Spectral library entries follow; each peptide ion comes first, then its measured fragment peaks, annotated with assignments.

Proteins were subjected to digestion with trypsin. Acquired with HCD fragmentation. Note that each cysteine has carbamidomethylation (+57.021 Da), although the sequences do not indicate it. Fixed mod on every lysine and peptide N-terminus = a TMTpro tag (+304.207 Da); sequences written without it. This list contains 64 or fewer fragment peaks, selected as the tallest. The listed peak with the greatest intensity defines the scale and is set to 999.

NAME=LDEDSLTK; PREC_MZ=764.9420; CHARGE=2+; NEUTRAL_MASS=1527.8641
110.072 : 290; 120.081 : 120; 136.076 : 100; 175.119 : 131; 175.156 : 95
179.169 : 77; 230.170 : 770; 232.177 : 229; 233.181 : 319; 235.119 : 106
248.193 : 74; 265.157 : 82; 305.215 : 738 <tag ion>; 323.224 : 127; 388.288 : 228
390.304 : 297 <a1>; 392.245 : 81; 395.214 : 61; 395.716 : 80; 418.299 : 644 <b1>
429.727 : 116; 434.256 : 73 <y5++>; 438.730 : 76; 451.320 : 999 <y1>; 489.336 : 189
529.306 : 130; 533.326 : 602 <b2>; 552.369 : 616 <y2>; 564.403 : 74; 602.417 : 66
634.375 : 86 <a3>; 662.370 : 197 <b3>; 665.452 : 214 <y3>; 686.916 : 196; 692.375 : 119
734.945 : 75; 752.484 : 621 <y4>; 755.927 : 326 <p-H2O++>; 756.455 : 260; 777.395 : 766 <b4>
836.424 : 72; 846.408 : 65; 864.427 : 370 <b5>; 867.513 : 129 <y5>; 949.514 : 146 <a6>
959.503 : 163 <b6-H2O>; 977.513 : 280 <b6>; 996.557 : 216 <y6>; 1034.524 : 73; 1060.547 : 134 <b7-H2O>
1078.558 : 240 <b7>; 1096.566 : 93; 1111.582 : 218 <y7>; 1224.663 : 155; 1296.691 : 83
1299.703 : 154; 1350.719 : 185; 1353.735 : 187; 1355.744 : 153; 1356.729 : 87
1367.736 : 378; 1368.730 : 781; 1371.746 : 876; 1373.751 : 641
$$$$
Match confidence: high

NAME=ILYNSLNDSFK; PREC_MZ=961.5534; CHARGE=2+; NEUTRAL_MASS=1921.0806
110.072 : 196; 136.076 : 176 <imm(Y)>; 147.159 : 61; 148.156 : 64; 175.119 : 88
230.170 : 436; 232.177 : 100; 233.180 : 189; 305.214 : 474 <tag ion>; 371.233 : 120
388.288 : 151; 390.304 : 435 <a1>; 392.246 : 125; 418.299 : 988 <b1>; 419.240 : 179
450.317 : 79; 451.320 : 999 <y1>; 454.270 : 87; 505.331 : 242; 531.383 : 558 <b2>
564.405 : 296; 576.404 : 66; 598.388 : 160 <y2>; 601.827 : 67; 604.399 : 541
660.425 : 89; 666.453 : 63 <a3>; 673.339 : 69; 677.415 : 401; 677.487 : 196
685.421 : 421 <y3>; 694.447 : 180 <b3>; 702.858 : 96; 704.373 : 87; 713.463 : 179
729.882 : 93; 741.458 : 427; 747.469 : 148; 786.425 : 63; 800.444 : 108 <y4>
803.440 : 63; 808.483 : 82 <b4>; 808.528 : 141; 818.495 : 74; 819.499 : 86
861.539 : 163; 895.521 : 149 <b5>; 914.490 : 188 <y5>; 953.035 : 78 <p-NH3++>; 981.478 : 76
990.596 : 79 <b6-H2O>; 1008.605 : 75 <b6>; 1027.579 : 65 <y6>; 1031.653 : 80; 1114.606 : 131 <y7>
1122.649 : 62 <b7>; 1145.691 : 95; 1228.651 : 106 <y8>; 1237.676 : 159 <b8>; 1244.759 : 80
1391.714 : 101 <y9>; 1504.793 : 134 <y10>; 1761.951 : 145; 1764.965 : 140
$$$$
Match confidence: high

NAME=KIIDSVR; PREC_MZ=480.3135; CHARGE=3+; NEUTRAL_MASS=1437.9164
110.072 : 27; 112.087 : 55 <imm(R-NH3)>; 115.087 : 32; 116.071 : 58; 158.093 : 119 <y1-NH3>
159.113 : 63; 175.119 : 578 <y1>; 187.108 : 58; 230.171 : 121; 233.181 : 44
257.161 : 31 <y2-NH3>; 274.188 : 41 <y2>; 305.215 : 54 <tag ion>; 343.209 : 28 <y3-H2O>; 344.193 : 31 <y3-NH3>
361.220 : 999 <y3>; 369.262 : 82 <b1++>; 388.288 : 33; 425.804 : 129 <b2++>; 459.220 : 38 <y4-NH3>
476.247 : 58 <y4>; 482.346 : 43 <b3++>; 539.860 : 260 <b4++>; 574.372 : 38 <b5-H2O++>; 577.380 : 33
583.376 : 134 <b5++>; 589.330 : 49 <y5>; 605.385 : 49; 618.912 : 29; 630.886 : 27
631.386 : 35; 632.894 : 35; 639.398 : 153; 639.898 : 398; 641.404 : 349
642.407 : 365; 702.415 : 99 <y6>; 918.576 : 59; 921.588 : 44; 923.594 : 45
1046.615 : 34; 1052.638 : 28; 1053.636 : 32; 1054.644 : 37; 1099.630 : 28
1100.625 : 49; 1101.625 : 58; 1106.649 : 40; 1107.651 : 58; 1109.660 : 40
1111.668 : 54; 1116.653 : 146; 1118.650 : 350; 1122.674 : 115; 1124.674 : 345
1126.680 : 234; 1128.690 : 304; 1145.650 : 28; 1146.647 : 37; 1147.648 : 63
1150.664 : 30; 1152.668 : 73; 1154.675 : 49; 1156.686 : 50
$$$$
Match confidence: high

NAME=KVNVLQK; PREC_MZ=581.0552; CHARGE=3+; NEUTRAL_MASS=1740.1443
110.072 : 250; 175.119 : 178; 179.170 : 114; 214.119 : 111; 230.170 : 773
232.177 : 184; 233.180 : 480; 305.215 : 630 <tag ion>; 322.241 : 92; 323.225 : 126
355.265 : 197; 369.262 : 375 <b1++>; 388.288 : 366; 402.214 : 74; 404.799 : 115
418.298 : 144; 418.796 : 194 <b2++>; 451.320 : 886 <y1>; 461.821 : 115; 475.317 : 108
475.818 : 999 <b3++>; 511.355 : 458; 524.854 : 90; 525.352 : 583 <b4++>; 561.370 : 105 <y2-H2O>
562.354 : 230 <y2-NH3>; 567.897 : 105; 575.381 : 80 <p-NH3+++>; 576.381 : 121; 577.380 : 220
579.379 : 637 <y2>; 645.924 : 203 <b6++>; 676.450 : 101; 692.463 : 596 <y3>; 718.978 : 120
737.517 : 161 <b1>; 754.994 : 78; 756.503 : 81; 782.501 : 79; 789.489 : 73
790.512 : 452; 791.013 : 770; 793.021 : 576; 794.512 : 134; 861.564 : 107
888.557 : 104; 889.559 : 160; 892.572 : 74; 893.575 : 113; 905.574 : 251 <y5>
950.630 : 133 <b3>; 1002.644 : 117; 1004.648 : 207 <y6>; 1007.663 : 73; 1049.698 : 109 <b4>
1162.783 : 84 <b5>; 1348.843 : 81; 1403.857 : 77; 1418.884 : 220; 1420.881 : 439
1424.904 : 78; 1426.905 : 205; 1428.913 : 238; 1430.919 : 305
$$$$
Match confidence: high

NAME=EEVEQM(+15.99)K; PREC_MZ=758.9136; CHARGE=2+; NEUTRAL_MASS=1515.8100
110.072 : 15; 175.156 : 18; 230.170 : 203; 232.177 : 42; 233.180 : 47
276.216 : 57; 305.214 : 125 <tag ion>; 348.257 : 41; 376.288 : 38; 388.288 : 56
406.262 : 40 <a1>; 434.257 : 171 <b1>; 451.320 : 174 <y1>; 534.358 : 159 <y2-CH4SO>; 535.306 : 48 <a2>
563.300 : 247 <b2>; 598.356 : 35 <y2>; 634.374 : 80 <a3>; 645.389 : 41; 662.369 : 153 <b3>
662.416 : 96 <y3-CH4SO>; 683.895 : 25; 684.387 : 71; 690.904 : 22; 717.909 : 39
726.412 : 52 <y3>; 726.913 : 999 <p-CH4SO++>; 751.400 : 38; 763.416 : 43 <a4>; 773.455 : 17
791.411 : 209 <b4>; 791.465 : 71; 792.404 : 22; 808.438 : 36; 855.457 : 34 <y4>
890.528 : 63 <y5-CH4SO>; 891.473 : 76 <a5>; 919.470 : 201 <b5>; 954.526 : 16 <y5>; 976.488 : 21
1002.506 : 82 <b6-CH4SO>; 1019.571 : 62 <y6-CH4SO>; 1020.513 : 30; 1063.523 : 47; 1066.514 : 32 <b6>
1083.569 : 22 <y6>; 1148.612 : 50; 1220.648 : 18; 1223.658 : 70; 1274.664 : 21
1275.661 : 23; 1277.678 : 37; 1278.677 : 50; 1280.678 : 33; 1291.684 : 90
1292.684 : 192; 1295.694 : 402; 1297.702 : 259; 1323.689 : 15; 1341.672 : 20
1355.689 : 28; 1356.682 : 63; 1359.693 : 106; 1361.699 : 77
$$$$
Match confidence: high